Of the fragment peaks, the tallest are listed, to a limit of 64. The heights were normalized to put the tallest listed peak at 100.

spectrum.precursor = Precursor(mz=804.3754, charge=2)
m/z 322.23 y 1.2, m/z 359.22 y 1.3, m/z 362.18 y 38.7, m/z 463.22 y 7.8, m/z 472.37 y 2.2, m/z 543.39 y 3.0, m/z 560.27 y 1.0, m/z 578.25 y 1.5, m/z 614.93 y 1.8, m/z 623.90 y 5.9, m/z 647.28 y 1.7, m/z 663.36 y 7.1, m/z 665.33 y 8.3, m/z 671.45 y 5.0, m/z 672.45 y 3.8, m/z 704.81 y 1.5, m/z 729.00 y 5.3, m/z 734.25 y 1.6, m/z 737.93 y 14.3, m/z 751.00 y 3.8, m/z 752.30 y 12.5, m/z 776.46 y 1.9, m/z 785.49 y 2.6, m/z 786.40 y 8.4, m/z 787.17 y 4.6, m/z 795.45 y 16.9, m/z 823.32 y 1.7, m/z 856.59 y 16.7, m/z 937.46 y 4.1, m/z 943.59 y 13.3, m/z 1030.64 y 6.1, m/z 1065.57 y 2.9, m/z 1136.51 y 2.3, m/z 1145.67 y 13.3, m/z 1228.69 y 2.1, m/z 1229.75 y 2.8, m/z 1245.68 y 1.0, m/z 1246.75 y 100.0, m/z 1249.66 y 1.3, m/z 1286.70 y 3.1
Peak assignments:
* 362.18 = y3 +PMD
* 463.22 = y4 +T
* 578.25 = y5 +D
* 665.33 = y6 +S
* 752.30 = y7 +S
* 937.46 = y9 +NA
* 1065.57 = y10 +Q
* 1136.51 = y11 +A
* 472.37 = b2 +(tmt)-EL
* 543.39 = b3 +A
* 671.45 = b4 +Q
* 785.49 = b5 +N
* 856.59 = b6 +A
* 943.59 = b7 +S
* 1030.64 = b8 +S
* 1145.67 = b9 +D
* 1246.75 = b10 +T
* 560.27 = y5-H2O
* 647.28 = y6-H2O
* 1228.69 = b10-H2O
* 1229.75 = b10-NH3
* 795.45 = parent-H2O++
Candidates:
1. (tmt)-ELAQNASSDTPMD (prob. 99%)
Formula: C62[13C]4H107N16[15N]O27S
Error: +0.9 ppm
Matched intensity: 79%
Bonds covered: 9 of 12
Source protein: E3 ubiquitin-protein ligase HUWE1 (HUWE1, Q7Z6Z7)
Residues: 3045-3057
Order not shown by the fragments: E1-L2, P11-D13

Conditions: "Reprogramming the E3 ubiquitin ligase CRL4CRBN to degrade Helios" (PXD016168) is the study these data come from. Sample from Homo sapiens. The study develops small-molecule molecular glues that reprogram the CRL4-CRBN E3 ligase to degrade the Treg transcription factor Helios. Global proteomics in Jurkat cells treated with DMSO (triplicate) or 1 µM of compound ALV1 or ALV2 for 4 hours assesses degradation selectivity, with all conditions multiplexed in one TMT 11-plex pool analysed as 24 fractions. Experimental condition: run type: fraction series; strain: Jurkat; material: cells; health: T-cell acute lymphoblastic leukemia cell line; time: 4 hours; tmt channels: vehicle (DMSO) x3, ALV1 1 µM, ALV2 1 µM; fraction: 12. Proteins were subjected to digestion with trypsin. Acquisition details: instrument Orbitrap Fusion Lumos, fragmentation CID. The fragment scans are low resolution (about ±0.5 m/z).